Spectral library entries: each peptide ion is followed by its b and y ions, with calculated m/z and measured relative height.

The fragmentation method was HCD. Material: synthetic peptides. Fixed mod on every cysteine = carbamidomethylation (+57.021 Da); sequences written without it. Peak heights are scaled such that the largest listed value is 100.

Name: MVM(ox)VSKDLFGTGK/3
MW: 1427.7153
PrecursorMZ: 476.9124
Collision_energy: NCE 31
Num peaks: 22
147.113 29 y1
204.134 20 y2
231.116 30 b2
255.140 4 y5^2+
305.182 13 y3
362.203 42 y4
378.152 17 b3
404.191 5 b7^2+
433.243 15 y8^2+
476.759 45 y9^2+
509.272 42 y5
526.293 30 y10^2+
564.252 1 b5
599.810 100 y11^2+
622.356 33 y6
649.345 55 y12^2+
737.383 34 y7
807.374 9 b7
865.478 11 y8
920.458 2 b8
952.510 38 y9
1051.578 13 y10

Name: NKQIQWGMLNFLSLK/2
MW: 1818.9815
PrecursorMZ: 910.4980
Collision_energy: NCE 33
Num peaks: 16
147.113 52 y1
243.145 71 b2
260.197 32 y2
347.229 55 y3
371.204 100 b3
460.313 24 y4
484.288 31 b4
612.346 16 b5
721.424 24 y6
798.426 20 b6
834.508 25 y7
1022.570 79 y9
1208.650 77 y10
1336.708 55 y11
1449.792 54 y12
1577.851 27 y13

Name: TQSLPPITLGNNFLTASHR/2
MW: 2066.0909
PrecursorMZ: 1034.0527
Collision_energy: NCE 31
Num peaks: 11
175.119 5 y1
230.114 15 b2
317.146 12 b3
770.915 7 y14^2+
819.442 100 y15^2+
875.984 4 y16^2+
1116.554 15 y10
1229.639 8 y11
1330.686 12 y12
1540.823 15 y14
1637.876 43 y15

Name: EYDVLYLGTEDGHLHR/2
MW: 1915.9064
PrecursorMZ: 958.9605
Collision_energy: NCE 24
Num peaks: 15
175.119 15 y1
312.178 24 y2
408.140 28 b3
507.209 22 b4
619.342 17 y5
620.293 37 b5
649.318 17 y11^2+
705.860 24 y12^2+
755.394 35 y13^2+
783.356 26 b6
964.460 18 y8
1021.481 100 y9
1134.565 65 y10
1297.628 61 y11
1410.712 30 y12